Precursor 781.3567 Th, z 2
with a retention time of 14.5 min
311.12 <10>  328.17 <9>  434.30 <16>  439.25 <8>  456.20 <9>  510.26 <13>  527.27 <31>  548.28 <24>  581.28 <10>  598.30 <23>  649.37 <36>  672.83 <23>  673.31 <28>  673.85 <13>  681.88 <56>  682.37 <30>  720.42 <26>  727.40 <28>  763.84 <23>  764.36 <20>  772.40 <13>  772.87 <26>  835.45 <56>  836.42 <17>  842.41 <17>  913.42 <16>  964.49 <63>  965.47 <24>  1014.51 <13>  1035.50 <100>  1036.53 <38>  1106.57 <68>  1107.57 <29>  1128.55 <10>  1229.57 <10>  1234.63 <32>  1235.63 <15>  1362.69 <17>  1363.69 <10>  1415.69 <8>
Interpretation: AQQQAAEDATNTADK
Confidence: very strong
PTMs: none
Elemental formula: C61H100N20O28
Monoisotopic mass: 1560.7016 Da
Mass error: -1.8 ppm
Explained intensity: 86%
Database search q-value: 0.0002
Taxon: Bifidobacterium longum
Peaks accounted for: b3-17 311.12, b3 328.17, y4 434.30, b4-17 439.25, b4 456.20, b5-17 510.26, b5 527.27, y5 548.28, b6-17 581.28, b6 598.30, y6 649.37, y13-18(2+) 672.83, y13(2+) 681.88, y7 720.42, b7 727.40, precursor-18(2+) 772.40, y8 835.45, y8 isotope 836.42, b8 842.41, b9 913.42, y9 964.49, y9 isotope 965.47, b10 1014.51, y10 1035.50, y10 isotope 1036.53, y11 1106.57, y11 isotope 1107.57, b11 1128.55, b12 1229.57, y12 1234.63, y12 isotope 1235.63, y13 1362.69, y13 isotope 1363.69, b14 1415.69

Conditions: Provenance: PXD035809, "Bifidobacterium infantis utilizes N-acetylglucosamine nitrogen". Organisms in this study: Bifidobacterium longum subsp. infantis and Bifidobacterium longum subsp. infantis ATCC 15697 = JCM 1222 = DSM 20088. The digest was prepared with trypsin. Acquisition instrument: Orbitrap Fusion. The fragment scans are low resolution (about ±0.5 m/z).